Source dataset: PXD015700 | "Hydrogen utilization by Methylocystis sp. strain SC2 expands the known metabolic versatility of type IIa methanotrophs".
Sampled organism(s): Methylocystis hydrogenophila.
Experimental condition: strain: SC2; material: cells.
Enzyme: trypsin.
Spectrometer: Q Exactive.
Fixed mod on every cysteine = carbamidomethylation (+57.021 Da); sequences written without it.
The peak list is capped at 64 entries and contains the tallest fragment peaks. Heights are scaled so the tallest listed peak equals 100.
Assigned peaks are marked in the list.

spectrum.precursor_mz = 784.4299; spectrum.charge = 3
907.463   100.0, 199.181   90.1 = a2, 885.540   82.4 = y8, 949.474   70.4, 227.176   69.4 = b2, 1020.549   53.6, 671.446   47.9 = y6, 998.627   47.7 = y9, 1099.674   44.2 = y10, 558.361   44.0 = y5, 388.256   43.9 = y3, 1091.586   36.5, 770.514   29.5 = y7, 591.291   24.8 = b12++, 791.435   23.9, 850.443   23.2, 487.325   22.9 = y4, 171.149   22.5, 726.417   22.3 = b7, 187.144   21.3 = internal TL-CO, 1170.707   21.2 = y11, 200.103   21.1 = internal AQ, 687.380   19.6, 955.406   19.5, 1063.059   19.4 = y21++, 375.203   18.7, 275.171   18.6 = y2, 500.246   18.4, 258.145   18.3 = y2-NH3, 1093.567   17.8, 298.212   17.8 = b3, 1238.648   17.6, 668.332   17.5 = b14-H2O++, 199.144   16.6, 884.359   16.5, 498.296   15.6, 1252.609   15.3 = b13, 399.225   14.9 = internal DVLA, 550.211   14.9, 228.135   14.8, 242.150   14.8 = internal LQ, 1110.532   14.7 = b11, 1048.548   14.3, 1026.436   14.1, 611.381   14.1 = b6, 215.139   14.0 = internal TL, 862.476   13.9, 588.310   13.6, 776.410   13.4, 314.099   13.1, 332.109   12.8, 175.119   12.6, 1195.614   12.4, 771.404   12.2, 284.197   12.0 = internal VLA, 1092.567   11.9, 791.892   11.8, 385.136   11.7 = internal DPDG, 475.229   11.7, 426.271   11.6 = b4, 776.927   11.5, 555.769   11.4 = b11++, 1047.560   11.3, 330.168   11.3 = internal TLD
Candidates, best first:
1. LLAQGKDPDGDAATLDVLAVLQK (prob. 99%)
Modifications: none
Error: -2.8 ppm
Bond coverage: 16 of 22
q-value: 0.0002
Measured neutral mass: 2350.268 Da
Order taken from the database: G5-K6, P8-D11, Q22-K23